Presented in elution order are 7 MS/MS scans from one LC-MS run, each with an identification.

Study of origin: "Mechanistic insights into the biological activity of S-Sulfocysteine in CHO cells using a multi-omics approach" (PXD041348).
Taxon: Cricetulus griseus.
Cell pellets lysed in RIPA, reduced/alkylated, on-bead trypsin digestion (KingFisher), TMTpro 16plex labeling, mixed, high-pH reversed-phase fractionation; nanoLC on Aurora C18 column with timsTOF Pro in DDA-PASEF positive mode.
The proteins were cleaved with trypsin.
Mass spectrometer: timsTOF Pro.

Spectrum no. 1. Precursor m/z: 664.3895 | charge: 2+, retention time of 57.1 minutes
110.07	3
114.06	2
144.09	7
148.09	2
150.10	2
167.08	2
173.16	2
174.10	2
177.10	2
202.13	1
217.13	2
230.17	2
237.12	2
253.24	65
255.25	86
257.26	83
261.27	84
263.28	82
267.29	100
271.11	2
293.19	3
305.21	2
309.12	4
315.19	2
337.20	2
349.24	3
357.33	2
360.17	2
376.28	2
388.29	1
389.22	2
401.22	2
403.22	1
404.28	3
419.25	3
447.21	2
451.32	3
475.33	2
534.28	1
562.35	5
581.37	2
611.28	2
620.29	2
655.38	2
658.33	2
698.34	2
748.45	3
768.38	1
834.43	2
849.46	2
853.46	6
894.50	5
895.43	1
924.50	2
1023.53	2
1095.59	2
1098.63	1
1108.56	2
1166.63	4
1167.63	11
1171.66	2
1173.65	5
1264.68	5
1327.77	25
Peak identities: y1 +K(+304.21) = 451.32, y5 = 853.46, y6 +A = 924.50, b1 +(+304.21)-V = 404.28, b3 +AS = 562.35, a1 = 376.28, p-H2O^2 = 655.38, p = 1327.77, intact tag = 305.21
Putative peptide: (+304.21)-VASADEK(+304.21)
Certainty: 90%
Lower-ranked matches: none
Theoretical neutral mass: 1326.7640 Da

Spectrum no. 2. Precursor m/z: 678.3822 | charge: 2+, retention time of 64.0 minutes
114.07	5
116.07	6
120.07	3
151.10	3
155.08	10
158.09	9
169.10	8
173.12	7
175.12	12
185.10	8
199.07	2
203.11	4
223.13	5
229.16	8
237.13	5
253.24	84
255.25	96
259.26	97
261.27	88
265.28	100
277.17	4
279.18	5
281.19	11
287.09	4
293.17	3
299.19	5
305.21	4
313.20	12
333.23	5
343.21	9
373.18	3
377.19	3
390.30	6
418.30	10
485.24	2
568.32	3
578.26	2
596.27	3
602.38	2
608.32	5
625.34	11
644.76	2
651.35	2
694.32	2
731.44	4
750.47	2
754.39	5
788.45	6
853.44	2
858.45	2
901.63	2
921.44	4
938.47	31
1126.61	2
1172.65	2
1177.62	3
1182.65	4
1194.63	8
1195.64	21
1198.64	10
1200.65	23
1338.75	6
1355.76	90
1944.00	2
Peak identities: y1 +R = 175.12, y3 +PA = 343.21, y5 +PQ = 568.32, y6 +G = 625.34, y7 +E = 754.39, y9 +PS = 938.47, b1 +(+304.21)-L = 418.30, b3 +PS = 602.38, b5 +EG = 788.45, y1-NH3 = 158.09, y6-NH3 = 608.32, y9-NH3 = 921.44, a1 = 390.30, p = 1355.76, intact tag = 305.21
Putative peptide: (+304.21)-LPSEGPQPAR
Certainty: 90%
Lower-ranked matches: none
Theoretical neutral mass: 1354.7530 Da

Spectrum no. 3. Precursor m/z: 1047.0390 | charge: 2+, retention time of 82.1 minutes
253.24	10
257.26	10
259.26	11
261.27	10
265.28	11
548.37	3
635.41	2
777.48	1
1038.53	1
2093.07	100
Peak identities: y2 +PK(+304.21) = 548.37, y3 +S = 635.41, y5 +AA = 777.48, p-NH3^2 = 1038.53, p = 2093.07
Putative peptide: (+304.21)-C(+57.02)EC(+57.02)QTYGIAASPK(+304.21)
Certainty: 90%
Lower-ranked matches: none
Theoretical neutral mass: 2092.0578 Da

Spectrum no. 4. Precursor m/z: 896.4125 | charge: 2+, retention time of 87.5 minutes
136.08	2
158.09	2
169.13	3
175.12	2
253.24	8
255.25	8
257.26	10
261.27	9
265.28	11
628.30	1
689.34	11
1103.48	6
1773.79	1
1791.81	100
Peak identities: y1 +R = 175.12, y6 = 689.34, b2 +(+304.21)-C(+57.02)Y = 628.30, b6 = 1103.48, y1-NH3 = 158.09, p = 1791.81, imm. Y = 136.08
Putative peptide: (+304.21)-C(+57.02)YSC(+57.02)LDPVASC(+57.02)R
Certainty: 90%
Lower-ranked matches: none
Theoretical neutral mass: 1790.8075 Da

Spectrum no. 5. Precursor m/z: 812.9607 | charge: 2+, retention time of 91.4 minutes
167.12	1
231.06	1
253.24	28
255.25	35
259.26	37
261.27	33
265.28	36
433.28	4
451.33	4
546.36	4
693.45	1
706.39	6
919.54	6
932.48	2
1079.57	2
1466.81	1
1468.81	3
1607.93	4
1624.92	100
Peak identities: y3 +LEK(+304.21) = 693.45, y5 +PE = 919.54, y6 +C(+57.02) = 1079.57, b1 +(+304.21)-Q = 433.28, b2 +I = 546.36, b3 +C(+57.02) = 706.39, b5 +PE = 932.48, p = 1624.92
Putative peptide: (+304.21)-QIC(+57.02)PELEK(+304.21)
Certainty: 90%
Lower-ranked matches: none
Theoretical neutral mass: 1623.9151 Da

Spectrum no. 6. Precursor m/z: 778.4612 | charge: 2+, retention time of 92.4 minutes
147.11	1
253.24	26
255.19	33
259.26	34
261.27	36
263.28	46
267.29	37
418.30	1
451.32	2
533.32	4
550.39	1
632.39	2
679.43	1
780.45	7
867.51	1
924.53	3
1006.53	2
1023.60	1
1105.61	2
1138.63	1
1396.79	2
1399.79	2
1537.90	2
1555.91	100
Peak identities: y1 +K(+304.21) = 451.32, y2 +V = 550.39, y3 +E = 679.43, y5 +ST = 867.51, y6 +G = 924.53, y7 +V = 1023.60, y8 +D = 1138.63, b1 +(+304.21)-L = 418.30, b2 +D = 533.32, b3 +V = 632.39, b7 = 1006.53, b8 +V = 1105.61, p = 1555.91
Putative peptide: (+304.21)-LDVGSTEVK(+304.21)
Certainty: 90%
Lower-ranked matches: none
Theoretical neutral mass: 1554.9114 Da

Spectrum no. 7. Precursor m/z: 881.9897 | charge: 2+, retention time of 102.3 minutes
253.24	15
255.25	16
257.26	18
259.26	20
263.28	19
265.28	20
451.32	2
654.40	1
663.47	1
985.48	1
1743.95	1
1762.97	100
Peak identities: y1 +K(+304.21) = 451.32, y3 +LV = 663.47, b6 = 985.48, p = 1762.97
Putative peptide: (+304.21)-TFTSEDDLVK(+304.21)
Certainty: 90%
Lower-ranked matches: none
Theoretical neutral mass: 1761.9646 Da